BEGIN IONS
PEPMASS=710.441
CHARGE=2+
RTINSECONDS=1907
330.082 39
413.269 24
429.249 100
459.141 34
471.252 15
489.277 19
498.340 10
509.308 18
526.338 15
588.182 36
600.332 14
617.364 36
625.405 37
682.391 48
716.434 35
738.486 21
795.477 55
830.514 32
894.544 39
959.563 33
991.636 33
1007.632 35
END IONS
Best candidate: K[Carbamidomethyl]NILVIGPVPGQK
Confidence: 35%
Also possible: other, 65%
Measured neutral mass: 1418.867 Da
What each peak is: 429.249 is y(4), 682.391 is y(7), 795.477 is y(8), 894.544 is y(9), 1007.632 is y(10), 526.338 is b(4), 625.405 is b(5), 738.486 is b(6), 991.636 is b(9), 509.308 is b(4)-NH3, 498.340 is a(4)

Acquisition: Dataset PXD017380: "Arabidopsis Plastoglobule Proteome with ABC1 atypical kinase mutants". organism=Arabidopsis thaliana. Digestion of the proteins employed trypsin. Recorded on Q Exactive.